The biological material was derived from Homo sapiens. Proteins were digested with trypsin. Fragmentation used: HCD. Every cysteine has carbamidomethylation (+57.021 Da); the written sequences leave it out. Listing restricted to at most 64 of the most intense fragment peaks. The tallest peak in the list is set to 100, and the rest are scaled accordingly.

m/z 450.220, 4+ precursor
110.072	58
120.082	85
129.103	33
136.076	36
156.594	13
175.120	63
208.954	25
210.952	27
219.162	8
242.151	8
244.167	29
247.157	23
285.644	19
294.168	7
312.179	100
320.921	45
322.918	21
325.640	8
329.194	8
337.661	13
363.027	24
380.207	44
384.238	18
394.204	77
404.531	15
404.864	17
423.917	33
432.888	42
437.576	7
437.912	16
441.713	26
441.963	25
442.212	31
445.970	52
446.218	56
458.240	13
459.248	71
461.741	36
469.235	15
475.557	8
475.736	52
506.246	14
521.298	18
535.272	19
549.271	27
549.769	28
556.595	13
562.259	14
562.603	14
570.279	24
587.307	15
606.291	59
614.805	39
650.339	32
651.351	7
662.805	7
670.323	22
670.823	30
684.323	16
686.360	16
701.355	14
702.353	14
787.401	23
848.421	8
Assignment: INRHEHYFNQFHR
Est. probability: 0.90
Competing matches: none
Modifications: none; Theoretical neutral mass: 1796.8608 Da; Cleavages seen: 10 of 12; From protein: Calreticulin-3 (CALR3, Q96L12); Protein's organism: Homo sapiens
Assigned peaks: 110.072 = Imm-H; 120.082 = Imm-F; 136.076 = Imm-Y; 156.594 = y2^2+; 175.120 = y1; 285.644 = y4-NH3^2+; 294.168 = y2-H2O; 312.179 = y2; 384.238 = b3; 394.204 = b6^2+; 404.531 = b9^3+; 404.864 = b9^3+ iso1; 445.970 = p-NH3^4+; 446.218 = p-NH3^4+ iso1; 459.248 = y3; 475.736 = b7^2+; 506.246 = y7^2+; 521.298 = b4; 549.271 = b8^2+; 549.769 = b8^2+ iso1; 570.279 = y4-NH3; 587.307 = y4; 606.291 = b9^2+; 650.339 = b5; 670.323 = b10^2+; 670.823 = b10^2+ iso1; 684.323 = y5-NH3; 701.355 = y5; 787.401 = b6; 848.421 = y6